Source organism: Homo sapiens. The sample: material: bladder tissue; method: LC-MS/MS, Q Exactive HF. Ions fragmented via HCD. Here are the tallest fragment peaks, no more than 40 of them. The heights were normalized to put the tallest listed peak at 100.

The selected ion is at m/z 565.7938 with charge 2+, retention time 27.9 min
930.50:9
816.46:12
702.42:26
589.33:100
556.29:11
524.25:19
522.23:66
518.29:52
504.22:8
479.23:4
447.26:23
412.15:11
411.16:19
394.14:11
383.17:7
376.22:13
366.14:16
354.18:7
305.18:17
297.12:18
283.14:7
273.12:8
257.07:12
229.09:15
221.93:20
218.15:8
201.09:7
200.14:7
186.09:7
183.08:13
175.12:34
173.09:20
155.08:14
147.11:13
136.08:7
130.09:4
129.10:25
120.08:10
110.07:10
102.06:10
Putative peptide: EANNLAAAASAK
Probability: 99%
Alternative assignments: none close
Mods: none | Molecular formula: C46H79N15O18 | Mass error: +0.3 ppm | Backbone bonds with an ion: 10 of 11 | From protein: Atlastin-3 (ATL3, Q6DD88) | Protein's organism: Homo sapiens
Fragment annotation: {"589.33": "y7", "518.29": "y6", "702.42": "y8", "129.10": "y1-H2O", "447.26": "y5", "173.09": "a2", "411.16": "b4-H2O", "524.25": "b5-H2O", "297.12": "b3-H2O", "305.18": "y3", "229.09": "NN internal", "183.08": "b2-H2O", "376.22": "y4", "147.11": "y1", "816.46": "y9", "412.15": "b4-NH3", "102.06": "a1", "930.50": "y10", "218.15": "y2", "201.09": "b2", "200.14": "y2-H2O", "186.09": "AN internal", "130.09": "y1-NH3"}